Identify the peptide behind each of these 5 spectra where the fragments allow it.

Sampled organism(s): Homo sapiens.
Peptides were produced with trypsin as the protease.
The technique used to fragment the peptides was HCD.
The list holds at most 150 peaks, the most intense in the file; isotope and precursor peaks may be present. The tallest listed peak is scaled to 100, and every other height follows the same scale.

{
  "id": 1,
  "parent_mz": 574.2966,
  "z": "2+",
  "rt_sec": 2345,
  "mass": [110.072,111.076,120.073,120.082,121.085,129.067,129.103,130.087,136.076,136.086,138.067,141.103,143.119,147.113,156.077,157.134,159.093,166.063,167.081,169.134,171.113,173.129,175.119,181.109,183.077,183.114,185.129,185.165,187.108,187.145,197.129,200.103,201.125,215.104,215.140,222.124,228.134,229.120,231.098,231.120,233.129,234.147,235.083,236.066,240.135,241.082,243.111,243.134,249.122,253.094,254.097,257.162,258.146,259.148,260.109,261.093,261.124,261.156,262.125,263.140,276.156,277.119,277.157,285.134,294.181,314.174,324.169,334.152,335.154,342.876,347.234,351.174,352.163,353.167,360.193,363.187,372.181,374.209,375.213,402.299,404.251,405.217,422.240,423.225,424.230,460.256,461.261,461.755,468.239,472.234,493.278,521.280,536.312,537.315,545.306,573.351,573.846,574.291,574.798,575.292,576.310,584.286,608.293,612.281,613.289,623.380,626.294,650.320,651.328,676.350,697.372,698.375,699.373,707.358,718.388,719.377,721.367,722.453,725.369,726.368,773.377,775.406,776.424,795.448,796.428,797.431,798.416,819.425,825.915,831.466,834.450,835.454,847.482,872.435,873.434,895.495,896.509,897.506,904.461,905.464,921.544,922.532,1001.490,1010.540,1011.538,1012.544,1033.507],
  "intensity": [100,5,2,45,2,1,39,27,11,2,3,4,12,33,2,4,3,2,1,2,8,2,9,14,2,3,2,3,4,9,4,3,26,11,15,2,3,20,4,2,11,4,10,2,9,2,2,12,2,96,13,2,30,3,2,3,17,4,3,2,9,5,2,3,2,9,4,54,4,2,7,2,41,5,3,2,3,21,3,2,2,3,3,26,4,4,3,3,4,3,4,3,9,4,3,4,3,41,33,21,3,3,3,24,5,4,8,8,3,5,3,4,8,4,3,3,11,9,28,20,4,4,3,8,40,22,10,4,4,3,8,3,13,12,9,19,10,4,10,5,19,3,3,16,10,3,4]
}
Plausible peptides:
1. HDVPYLFQ[Deamidated]K | 99%
Molecular formula: C55H78N12O15; Mass error: +6.7 ppm; Bonds covered: 7 of 8
Peak assignments: 147.113 [y1]; 276.156 [y2]; 423.225 [y3]; 536.312 [y4]; 699.373 [y5]; 796.428 [y6]; 895.495 [y7]; 253.094 [b2]; 352.163 [b3]; 612.281 [b5]; 725.369 [b6]; 363.187 [b6++]; 872.435 [b7]; 129.103 [y1-H2O]; 130.087 [y1-NH3]; 258.146 [y2-H2O]; 405.217 [y3-H2O]; 235.083 [b2-H2O]; 334.152 [b3-H2O]; 707.358 [b6-H2O]; 324.169 [a3]; 584.286 [a5]; 697.372 [a6]; 169.134 [int. VP-CO]; 187.108 [int. DV-CO]; 197.129 [int. VP]; 215.104 [int. DV]; 233.129 [int. PY-CO]; 249.122 [int. FQ[Deamidated]-CO]; 261.124 [int. PY]; 277.119 [int. FQ[Deamidated]]; 277.157 [int. YL]; 360.193 [int. VPY]; 374.209 [int. PYL]; 521.280 [int. PYLF]; 650.320 [int. PYLFQ[Deamidated]]; 110.072 [imm H]; 120.082 [imm F]; 136.076 [imm Y]; 111.076 [imm H isotope]; 121.085 [imm F isotope]; 254.097 [b2 isotope]; 259.148 [y2-H2O isotope]; 262.125 [int. PY isotope]; 335.154 [b3-H2O isotope]; 353.167 [b3 isotope]; 375.213 [int. PYL isotope]; 424.230 [y3 isotope]; 537.315 [y4 isotope]; 613.289 [b5 isotope]; 651.328 [int. PYLFQ[Deamidated] isotope]; 726.368 [b6 isotope]; 797.431 [y6 isotope]; 873.434 [b7 isotope]

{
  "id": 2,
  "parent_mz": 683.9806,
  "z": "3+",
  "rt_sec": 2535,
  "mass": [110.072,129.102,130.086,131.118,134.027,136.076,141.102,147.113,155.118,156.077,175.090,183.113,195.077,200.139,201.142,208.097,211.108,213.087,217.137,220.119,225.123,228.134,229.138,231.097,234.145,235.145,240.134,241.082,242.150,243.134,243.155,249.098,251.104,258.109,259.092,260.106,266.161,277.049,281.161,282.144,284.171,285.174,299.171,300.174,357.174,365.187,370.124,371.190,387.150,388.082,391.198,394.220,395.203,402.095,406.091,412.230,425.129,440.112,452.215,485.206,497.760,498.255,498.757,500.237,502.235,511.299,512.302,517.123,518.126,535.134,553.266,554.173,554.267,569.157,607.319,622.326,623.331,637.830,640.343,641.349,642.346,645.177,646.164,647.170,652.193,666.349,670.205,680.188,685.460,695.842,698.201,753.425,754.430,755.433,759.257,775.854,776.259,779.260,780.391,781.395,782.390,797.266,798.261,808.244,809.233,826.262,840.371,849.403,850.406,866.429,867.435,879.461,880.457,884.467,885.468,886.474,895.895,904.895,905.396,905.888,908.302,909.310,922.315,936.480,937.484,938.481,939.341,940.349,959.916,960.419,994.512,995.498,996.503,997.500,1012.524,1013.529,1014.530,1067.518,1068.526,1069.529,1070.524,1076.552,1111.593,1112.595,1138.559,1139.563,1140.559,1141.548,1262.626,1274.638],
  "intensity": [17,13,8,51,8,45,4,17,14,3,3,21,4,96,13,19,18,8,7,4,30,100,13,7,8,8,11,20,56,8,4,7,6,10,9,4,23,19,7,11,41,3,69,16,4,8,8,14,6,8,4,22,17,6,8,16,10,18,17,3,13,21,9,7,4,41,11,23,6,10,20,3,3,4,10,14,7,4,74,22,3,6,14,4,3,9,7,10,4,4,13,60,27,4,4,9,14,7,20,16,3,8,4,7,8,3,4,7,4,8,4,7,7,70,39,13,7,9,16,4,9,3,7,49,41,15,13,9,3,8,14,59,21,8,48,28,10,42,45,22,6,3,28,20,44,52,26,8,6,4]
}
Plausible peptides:
1. LQEEC[Carbamidomethyl]DYVQMIEVQHK selected as M+1 | 85%
Molecular formula: C87H137N23O30S2; Bonds covered: 13 of 15
Peak assignments: 147.113 [y1]; 284.171 [y2]; 412.230 [y3]; 511.299 [y4]; 640.343 [y5]; 753.425 [y6]; 884.467 [y7]; 1012.524 [y8]; 1111.593 [y9]; 637.830 [y10++]; 242.150 [b2]; 371.190 [b3]; 500.237 [b4]; 129.102 [y1-H2O]; 130.086 [y1-NH3]; 266.161 [y2-H2O]; 394.220 [y3-H2O]; 395.203 [y3-NH3]; 622.326 [y5-H2O]; 994.512 [y8-H2O]; 995.498 [y8-NH3]; 497.760 [y8-H2O++]; 498.255 [y8-NH3++]; 895.895 [y14-NH3++]; 959.916 [y15-NH3++]; 225.123 [b2-NH3]; 357.174 [int. EVQ]; 387.150 [int. QEE]; 391.198 [int. YVQ]; 502.235 [int. QMIE]; 110.072 [imm H]; 136.076 [imm Y]; 243.155 [b2 isotope]; 285.174 [y2 isotope]; 498.757 [y8-NH3++ isotope]; 512.302 [y4 isotope]; 623.331 [y5-H2O isotope]; 641.349 [y5 isotope]; 754.430 [y6 isotope]; 755.433 [y6 2nd isotope]; 885.468 [y7 isotope]; 886.474 [y7 2nd isotope]; 960.419 [y15-NH3++ isotope]; 996.503 [y8-NH3 isotope]; 997.500 [y8-NH3 2nd isotope]; 1013.529 [y8 isotope]; 1014.530 [y8 2nd isotope]; 1112.595 [y9 isotope]

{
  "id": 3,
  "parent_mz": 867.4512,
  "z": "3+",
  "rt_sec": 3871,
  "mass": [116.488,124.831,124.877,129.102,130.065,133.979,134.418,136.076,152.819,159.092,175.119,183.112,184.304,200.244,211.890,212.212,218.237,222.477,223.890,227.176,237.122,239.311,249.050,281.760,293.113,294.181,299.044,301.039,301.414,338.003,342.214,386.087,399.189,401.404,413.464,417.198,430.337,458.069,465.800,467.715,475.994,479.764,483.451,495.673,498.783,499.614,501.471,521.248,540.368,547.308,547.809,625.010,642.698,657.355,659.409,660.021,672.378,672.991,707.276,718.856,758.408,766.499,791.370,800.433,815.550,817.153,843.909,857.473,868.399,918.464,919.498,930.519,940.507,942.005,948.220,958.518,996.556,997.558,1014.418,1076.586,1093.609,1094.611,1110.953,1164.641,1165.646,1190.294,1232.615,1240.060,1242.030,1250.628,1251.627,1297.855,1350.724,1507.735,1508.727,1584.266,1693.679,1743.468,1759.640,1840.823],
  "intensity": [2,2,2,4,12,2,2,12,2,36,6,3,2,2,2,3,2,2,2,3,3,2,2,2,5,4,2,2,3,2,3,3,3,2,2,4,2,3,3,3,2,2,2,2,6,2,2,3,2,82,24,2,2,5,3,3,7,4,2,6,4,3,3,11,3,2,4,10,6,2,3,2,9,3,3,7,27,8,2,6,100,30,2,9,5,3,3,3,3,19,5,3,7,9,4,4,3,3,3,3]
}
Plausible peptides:
1. KNVSIN[Deamidated]TVTYEWAPPVQNQALAR | 70%
2. KN[Deamidated]VSINTVTYEWAPPVQNQALAR | 25%
Peak assignments, taking the likeliest candidate: 175.119 [y1]; 672.378 [y6]; 800.433 [y7]; 996.556 [y9]; 498.783 [y9++]; 1093.609 [y10]; 547.308 [y10++]; 1164.641 [y11]; 1350.724 [y12]; 342.214 [b3]; 657.355 [b6]; 758.408 [b7]; 857.473 [b8]; 958.518 [b9]; 479.764 [b9++]; 1250.628 [b11]; 718.856 [b12++]; 1507.735 [b13]; 1076.586 [y10-NH3]; 940.507 [b9-H2O]; 1232.615 [b11-H2O]; 930.519 [a9]; 293.113 [int. YE]; 294.181 [int. PPV]; 417.198 [int. SIN[Deamidated]T]; 136.076 [imm Y]; 159.092 [imm W]; 547.809 [y10++ isotope]; 997.558 [y9 isotope]; 1094.611 [y10 isotope]; 1165.646 [y11 isotope]; 1251.627 [b11 isotope]; 1508.727 [b13 isotope]

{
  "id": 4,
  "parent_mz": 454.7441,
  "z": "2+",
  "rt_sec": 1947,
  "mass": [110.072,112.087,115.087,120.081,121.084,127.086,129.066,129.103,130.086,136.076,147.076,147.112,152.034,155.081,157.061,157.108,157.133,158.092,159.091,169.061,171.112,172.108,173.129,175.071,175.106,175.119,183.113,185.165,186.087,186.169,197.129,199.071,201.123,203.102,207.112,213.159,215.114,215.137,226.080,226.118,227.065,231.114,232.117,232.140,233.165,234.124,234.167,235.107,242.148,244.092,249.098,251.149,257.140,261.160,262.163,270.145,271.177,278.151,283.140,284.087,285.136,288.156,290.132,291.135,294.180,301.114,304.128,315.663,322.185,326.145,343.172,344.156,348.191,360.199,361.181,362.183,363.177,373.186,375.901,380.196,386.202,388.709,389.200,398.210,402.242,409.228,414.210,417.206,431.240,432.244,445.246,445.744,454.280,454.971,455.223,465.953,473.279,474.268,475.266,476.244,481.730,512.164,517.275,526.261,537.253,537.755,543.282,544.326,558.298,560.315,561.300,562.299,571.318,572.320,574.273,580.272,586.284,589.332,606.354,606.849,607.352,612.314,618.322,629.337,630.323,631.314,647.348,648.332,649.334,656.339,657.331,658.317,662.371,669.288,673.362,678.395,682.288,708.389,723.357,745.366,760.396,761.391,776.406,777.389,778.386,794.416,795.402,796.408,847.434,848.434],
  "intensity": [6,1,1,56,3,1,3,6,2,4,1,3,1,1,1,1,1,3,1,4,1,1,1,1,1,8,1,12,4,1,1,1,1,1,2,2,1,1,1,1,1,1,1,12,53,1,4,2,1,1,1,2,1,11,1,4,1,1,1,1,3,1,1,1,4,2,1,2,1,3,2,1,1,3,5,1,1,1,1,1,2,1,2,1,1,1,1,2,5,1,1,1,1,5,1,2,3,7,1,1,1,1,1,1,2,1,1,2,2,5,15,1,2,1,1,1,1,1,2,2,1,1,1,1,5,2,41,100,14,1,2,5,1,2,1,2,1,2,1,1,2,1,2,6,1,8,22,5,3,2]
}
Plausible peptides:
1. LFSSIQ[Deamidated]GR | 99%
Molecular formula: C40H65N11O13; Mass error: -3.0 ppm; Bonds covered: 7 of 7
Peak assignments: 175.119 [y1]; 232.140 [y2]; 361.181 [y3]; 474.268 [y4]; 561.300 [y5]; 648.332 [y6]; 795.402 [y7]; 261.160 [b2]; 348.191 [b3]; 157.108 [y1-H2O]; 158.092 [y1-NH3]; 215.114 [y2-NH3]; 343.172 [y3-H2O]; 344.156 [y3-NH3]; 630.323 [y6-H2O]; 315.663 [y6-H2O++]; 777.389 [y7-H2O]; 389.200 [y7-H2O++]; 233.165 [a2]; 445.744 [precursor-H2O++]; 147.076 [int. SS-CO]; 157.061 [int. SS-H2O]; 173.129 [int. SI-CO]; 175.071 [int. SS]; 183.113 [int. SI-H2O]; 201.123 [int. SI]; 207.112 [int. FS-CO]; 235.107 [int. FS]; 270.145 [int. SSI-H2O]; 288.156 [int. SSI]; 112.087 [imm R-NH3]; 120.081 [imm F]; 121.084 [imm F isotope]; 234.167 [a2 isotope]; 262.163 [b2 isotope]; 362.183 [y3 isotope]; 562.299 [y5 isotope]; 649.334 [y6 isotope]; 778.386 [y7-H2O isotope]; 796.408 [y7 isotope]

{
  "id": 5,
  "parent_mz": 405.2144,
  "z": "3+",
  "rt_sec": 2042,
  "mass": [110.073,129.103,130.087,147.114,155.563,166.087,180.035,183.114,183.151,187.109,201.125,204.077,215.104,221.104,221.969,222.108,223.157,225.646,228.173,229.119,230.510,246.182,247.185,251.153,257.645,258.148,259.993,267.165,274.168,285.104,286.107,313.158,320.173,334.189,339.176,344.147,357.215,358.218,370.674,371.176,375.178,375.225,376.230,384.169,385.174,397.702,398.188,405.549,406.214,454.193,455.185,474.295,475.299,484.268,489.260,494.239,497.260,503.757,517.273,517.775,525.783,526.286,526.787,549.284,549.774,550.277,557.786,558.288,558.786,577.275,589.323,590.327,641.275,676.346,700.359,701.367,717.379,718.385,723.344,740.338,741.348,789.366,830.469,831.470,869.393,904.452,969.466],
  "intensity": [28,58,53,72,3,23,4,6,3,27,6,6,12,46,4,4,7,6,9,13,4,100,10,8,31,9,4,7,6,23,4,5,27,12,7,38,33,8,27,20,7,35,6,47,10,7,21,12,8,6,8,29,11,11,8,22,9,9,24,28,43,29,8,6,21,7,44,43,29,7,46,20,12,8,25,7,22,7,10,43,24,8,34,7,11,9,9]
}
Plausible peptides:
1. VM[Oxidation]HLQDVEVK | 99%
Molecular formula: C52H88N14O17S; Mass error: +3.4 ppm; Bonds covered: 9 of 9
Peak assignments: 147.114 [y1]; 246.182 [y2]; 375.225 [y3]; 474.295 [y4]; 589.323 [y5]; 717.379 [y6]; 830.469 [y7]; 484.268 [y8++]; 557.786 [y9++]; 384.169 [b3]; 497.260 [b4]; 313.158 [b5++]; 740.338 [b6]; 370.674 [b6++]; 129.103 [y1-H2O]; 130.087 [y1-NH3]; 228.173 [y2-H2O]; 357.215 [y3-H2O]; 700.359 [y6-NH3]; 525.783 [y9-CH4SO++]; 183.114 [b2-CH4SO]; 320.173 [b3-CH4SO]; 676.346 [b6-CH4SO]; 904.452 [b8-CH4SO]; 187.109 [int. DV-CO]; 201.125 [int. VE-CO]; 215.104 [int. DV]; 223.157 [int. HL-CO]; 229.119 [int. VE]; 251.153 [int. HL]; 285.104 [int. M[Oxidation]H]; 344.147 [int. DVE]; 398.188 [int. M[Oxidation]HL]; 494.239 [int. HLQD]; 110.073 [imm H]; 247.185 [y2 isotope]; 286.107 [int. M[Oxidation]H isotope]; 358.218 [y3-H2O isotope]; 371.176 [b6++ isotope]; 376.230 [y3 isotope]; 385.174 [b3 isotope]; 475.299 [y4 isotope]; 526.286 [y9-CH4SO++ isotope]; 526.787 [y9-CH4SO++ 2nd isotope]; 558.288 [y9++ isotope]; 558.786 [y9++ 2nd isotope]; 590.327 [y5 isotope]; 701.367 [y6-NH3 isotope]; 718.385 [y6 isotope]; 831.470 [y7 isotope]